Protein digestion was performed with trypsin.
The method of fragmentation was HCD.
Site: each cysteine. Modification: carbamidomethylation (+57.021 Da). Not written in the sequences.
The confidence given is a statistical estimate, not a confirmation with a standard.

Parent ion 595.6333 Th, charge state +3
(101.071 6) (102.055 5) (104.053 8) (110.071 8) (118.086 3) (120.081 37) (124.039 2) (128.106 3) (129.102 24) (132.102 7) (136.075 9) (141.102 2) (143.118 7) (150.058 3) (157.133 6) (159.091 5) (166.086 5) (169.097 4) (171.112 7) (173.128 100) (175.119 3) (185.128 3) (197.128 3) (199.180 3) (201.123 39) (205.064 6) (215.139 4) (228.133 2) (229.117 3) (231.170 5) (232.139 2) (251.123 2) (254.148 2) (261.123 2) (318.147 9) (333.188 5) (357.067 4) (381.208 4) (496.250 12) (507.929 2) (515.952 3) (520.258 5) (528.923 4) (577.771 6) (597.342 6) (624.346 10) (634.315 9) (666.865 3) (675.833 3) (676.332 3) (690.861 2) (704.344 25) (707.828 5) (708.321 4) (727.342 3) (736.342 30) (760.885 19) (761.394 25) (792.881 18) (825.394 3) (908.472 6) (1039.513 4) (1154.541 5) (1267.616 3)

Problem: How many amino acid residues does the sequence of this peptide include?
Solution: Its length is 15 residues.

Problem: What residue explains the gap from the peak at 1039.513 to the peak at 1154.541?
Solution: A gap of 115.028 fits aspartate (D), residue mass 115.027.

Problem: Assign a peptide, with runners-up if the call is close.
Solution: SIIGM(ox)IDMFHKYTGR (confidence 0.99)

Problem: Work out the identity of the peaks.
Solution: imm M 104.05 | imm H 110.07 | imm F 120.08 | imm Y 136.08 | IG-CO internal 143.12 | IG internal 171.11 | a2 173.13 | y1 175.12 | b2 201.12 | GM(ox) internal 205.06 | ID internal 229.12 | y2 232.14 | IGM(ox) internal 318.15 | y3 333.19 | y6++ 381.21 | y4 496.25 | y8++ 520.26 | y13+++ 528.92 | y9++ 577.77 | y5 624.35 | y10++ 634.32 | y11-CH4SO++ 675.83 | y11-CH4SO++ isotope 676.33 | y12-CH4SO++ 704.34 | y11++ 707.83 | y12-H2O++ 727.34 | y12++ 736.34 | y13-CH4SO++ 760.89 | y6 761.39 | y13++ 792.88 | y7 908.47 | y8 1039.51 | y9 1154.54 | y10 1267.62